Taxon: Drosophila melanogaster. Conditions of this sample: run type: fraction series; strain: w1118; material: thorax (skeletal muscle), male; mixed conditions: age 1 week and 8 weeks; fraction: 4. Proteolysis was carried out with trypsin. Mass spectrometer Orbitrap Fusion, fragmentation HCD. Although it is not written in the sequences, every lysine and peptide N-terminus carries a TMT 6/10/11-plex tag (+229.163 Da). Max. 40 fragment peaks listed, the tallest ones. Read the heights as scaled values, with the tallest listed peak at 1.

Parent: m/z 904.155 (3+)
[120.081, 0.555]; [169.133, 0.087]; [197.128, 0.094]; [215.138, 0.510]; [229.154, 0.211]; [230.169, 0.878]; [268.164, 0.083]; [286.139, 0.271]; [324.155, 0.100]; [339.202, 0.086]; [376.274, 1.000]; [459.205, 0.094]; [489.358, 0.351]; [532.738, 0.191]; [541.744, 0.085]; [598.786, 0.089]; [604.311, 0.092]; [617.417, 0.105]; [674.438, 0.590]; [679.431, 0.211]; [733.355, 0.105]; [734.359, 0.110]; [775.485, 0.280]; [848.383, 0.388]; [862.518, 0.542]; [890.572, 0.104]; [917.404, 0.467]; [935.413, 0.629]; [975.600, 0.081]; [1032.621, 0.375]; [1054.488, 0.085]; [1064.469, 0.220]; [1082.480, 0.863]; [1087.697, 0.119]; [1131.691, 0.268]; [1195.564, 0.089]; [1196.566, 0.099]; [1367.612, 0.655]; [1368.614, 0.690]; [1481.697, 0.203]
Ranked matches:
1. SGETEDSFIGDLVVGLSTGQIK	0.99
Modifications: only the fixed ones
Elemental formula: C113[13C]8H198N26[15N]2O41
Calculated monoisotopic mass: 2709.4478 Da
Explained intensity: 80%
Backbone bonds with an ion: 16 of 21
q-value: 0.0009
Organism: Drosophila melanogaster
Peak annotations: 376.274 y1; 489.358 y2; 617.417 y3; 674.438 y4; 775.485 y5; 862.518 y6; 975.600 y7; 1032.621 y8; 1131.691 y9; 604.311 b4; 733.355 b5; 848.383 b6; 935.413 b7; 1082.480 b8; 1195.564 b9; 1367.612 b11; 917.404 b7-H2O; 1064.469 b8-H2O; 1054.488 a8; 286.139 int IGD; 120.081 immonium F; 230.169 cleaved tag; 1196.566 b9 isotope; 1368.614 b11 isotope